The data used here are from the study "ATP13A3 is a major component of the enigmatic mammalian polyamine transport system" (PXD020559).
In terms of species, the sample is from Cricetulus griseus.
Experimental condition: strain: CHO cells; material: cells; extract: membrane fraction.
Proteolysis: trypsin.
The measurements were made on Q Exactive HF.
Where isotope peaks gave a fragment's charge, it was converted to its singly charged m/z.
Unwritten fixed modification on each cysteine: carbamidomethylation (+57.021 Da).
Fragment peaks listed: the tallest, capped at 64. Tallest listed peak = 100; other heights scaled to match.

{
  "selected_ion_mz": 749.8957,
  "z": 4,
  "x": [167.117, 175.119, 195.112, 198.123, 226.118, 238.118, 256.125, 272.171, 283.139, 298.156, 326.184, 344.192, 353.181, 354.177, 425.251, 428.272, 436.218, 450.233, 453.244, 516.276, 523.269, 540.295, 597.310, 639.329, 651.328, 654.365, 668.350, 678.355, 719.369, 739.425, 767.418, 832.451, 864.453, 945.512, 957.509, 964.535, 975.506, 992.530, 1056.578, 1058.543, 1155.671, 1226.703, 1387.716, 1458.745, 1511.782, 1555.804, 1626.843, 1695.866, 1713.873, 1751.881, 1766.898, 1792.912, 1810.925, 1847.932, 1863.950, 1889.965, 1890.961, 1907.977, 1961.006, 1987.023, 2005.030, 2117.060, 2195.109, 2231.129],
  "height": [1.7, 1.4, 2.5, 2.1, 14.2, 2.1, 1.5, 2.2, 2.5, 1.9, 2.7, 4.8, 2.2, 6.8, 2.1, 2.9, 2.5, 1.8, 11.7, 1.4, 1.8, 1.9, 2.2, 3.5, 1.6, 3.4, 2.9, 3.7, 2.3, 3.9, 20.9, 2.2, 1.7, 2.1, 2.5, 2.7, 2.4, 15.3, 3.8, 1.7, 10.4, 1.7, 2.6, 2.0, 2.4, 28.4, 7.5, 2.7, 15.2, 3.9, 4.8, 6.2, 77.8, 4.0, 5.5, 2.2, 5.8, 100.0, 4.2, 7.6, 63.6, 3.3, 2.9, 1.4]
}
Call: KWPQGAVPQPPPSAPATTEVTTTPERPR
Confidence: 99%
Lower-ranked matches: n/a
PTMs: none
Formula: C133H210N38O41
Theoretical neutral mass: 2995.5516 Da
Share of listed intensity explained: 85%
Bond coverage: 18 of 27
Marked peaks:
mz,ion
1907.98,y18
1810.93,y17
2005.03,y19
1555.80,y14
767.42,b7
992.53,b9
1713.87,y16
226.12,int PQ
453.24,int PQGAV
1987.02,y19-18
1626.84,y15
354.18,int PQGA
1792.91,y17-18
1890.96,y18-17
739.43,a7
1056.58,y9
654.37,y5
428.27,y3
668.35,b6
964.54,a9
1695.87,y16-18
1387.72,y12
957.51,y8
195.11,int PP
283.14,int PQG
975.51,b9-17
597.31,b5
1889.97,y18-18
272.17,y2
353.18,int PPSA
198.12,int PQ-28
1458.75,y13
540.30,b4
298.16,b2-17
450.23,int PPPSA
523.27,b4-17
1058.54,y20-17(2+)
167.12,int PP-28
651.33,b6-17
175.12,y1